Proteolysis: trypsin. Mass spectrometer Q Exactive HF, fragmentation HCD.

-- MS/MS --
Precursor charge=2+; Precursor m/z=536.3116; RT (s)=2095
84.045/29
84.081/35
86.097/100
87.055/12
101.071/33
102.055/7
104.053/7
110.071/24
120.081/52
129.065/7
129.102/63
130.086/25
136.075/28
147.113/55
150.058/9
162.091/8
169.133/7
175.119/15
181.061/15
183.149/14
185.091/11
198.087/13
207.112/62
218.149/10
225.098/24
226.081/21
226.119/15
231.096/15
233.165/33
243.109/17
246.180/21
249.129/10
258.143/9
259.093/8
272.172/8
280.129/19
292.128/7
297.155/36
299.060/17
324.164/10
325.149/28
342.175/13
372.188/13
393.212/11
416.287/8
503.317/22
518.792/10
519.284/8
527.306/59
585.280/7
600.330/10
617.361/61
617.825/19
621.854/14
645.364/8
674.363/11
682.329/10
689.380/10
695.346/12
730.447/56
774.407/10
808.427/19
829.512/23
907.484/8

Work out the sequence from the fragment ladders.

Neutral mass 1070.609 Da (precursor m/z 536.3116, 2+).

With water plus a proton (19.018) as the starting point, the y ladder from the C-terminus reads:
y1 147.113: +128.095 = K
y2 246.180: +99.067 = V
y4 416.287: +170.107 = tentatively A + V, or G + L/I, order unknown
y5 503.317: +87.030 = S
y6 617.361: +114.044 = N
y7 730.447: +113.086 = L/I
y8 829.512: +99.065 = V
From the last y ion to the whole peptide (MH+): 242.10 = tentatively N + Q, order unknown

Stepping through the b ions from the N-terminus, beginning from a proton (1.007):
b2 243.109: +242.102 = tentatively N + Q, order unknown
b3 342.175: +99.066 = V

Combined: <242.102>VLNS<170.107>VK. These steps give only the mass of each gap. I and L are not distinguished.

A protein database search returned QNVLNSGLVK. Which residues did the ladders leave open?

242.102 = QN (calculated 242.102)
170.107 = GL (calculated 170.106)
Whole peptide: calculated 1070.608 Da, measured 1070.609.

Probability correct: 99%
Peak identities: [(147.113, "y1 +K"), (246.180, "y2 +V"), (416.287, "y4 +GL"), (503.317, "y5 +S"), (617.361, "y6 +N"), (730.447, "y7 +L"), (829.512, "y8 +V"), (243.109, "b2 +QN"), (342.175, "b3 +V"), (129.102, "y1-H2O"), (130.086, "y1-NH3"), (600.330, "y6-NH3"), (225.098, "b2-H2O"), (226.081, "b2-NH3"), (324.164, "b3-H2O"), (325.149, "b3-NH3"), (695.346, "b7-H2O"), (808.427, "b8-H2O"), (101.071, "a1"), (527.306, "precursor-H2O++"), (258.143, "internal-SGL"), (372.188, "internal-LNSG"), (84.045, "immonium Q-NH3"), (84.081, "immonium K-NH3"), (86.097, "immonium L/I"), (87.055, "immonium N")]